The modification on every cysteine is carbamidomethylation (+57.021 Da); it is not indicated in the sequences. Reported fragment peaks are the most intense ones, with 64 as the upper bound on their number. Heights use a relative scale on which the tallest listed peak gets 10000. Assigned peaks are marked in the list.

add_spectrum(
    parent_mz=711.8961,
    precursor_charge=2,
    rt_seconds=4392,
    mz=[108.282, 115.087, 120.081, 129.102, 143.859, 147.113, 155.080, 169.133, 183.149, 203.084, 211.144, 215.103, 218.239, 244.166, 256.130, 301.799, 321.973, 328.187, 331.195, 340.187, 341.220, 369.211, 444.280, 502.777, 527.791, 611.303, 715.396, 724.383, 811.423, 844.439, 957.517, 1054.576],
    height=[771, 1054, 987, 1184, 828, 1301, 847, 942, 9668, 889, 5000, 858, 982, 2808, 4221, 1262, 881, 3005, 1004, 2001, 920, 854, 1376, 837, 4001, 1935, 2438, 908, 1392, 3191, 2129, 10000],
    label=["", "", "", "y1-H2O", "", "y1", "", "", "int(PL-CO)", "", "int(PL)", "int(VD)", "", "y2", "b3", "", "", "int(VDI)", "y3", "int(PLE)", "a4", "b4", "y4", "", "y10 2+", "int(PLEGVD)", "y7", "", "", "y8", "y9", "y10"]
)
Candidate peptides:
1. SAPLPLEGVDISPK, firm
Molecular formula: C64H107N15O21 | Precursor error: +0.7 ppm | Explained intensity: 82% | Backbone bonds with an ion: 9 of 13 | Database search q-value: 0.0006 | Protein: Peptidyl-prolyl cis-trans isomerase FKBP4 (Fkbp4, P30416) | Position in protein: 15-28 | Organism: Mus musculus | Neutral mass: 1421.778 Da | Residues the ladder does not order: S1-P3, G8-D10

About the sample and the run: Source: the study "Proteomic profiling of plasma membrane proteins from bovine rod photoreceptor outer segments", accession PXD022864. Species in the dataset: Bos taurus and Mus musculus. Sample details: material: retina serial section; section number: 2. Enzymatic digestion was performed using trypsin. Mass spectrometer: Q Exactive HF. Fragmentation method: HCD.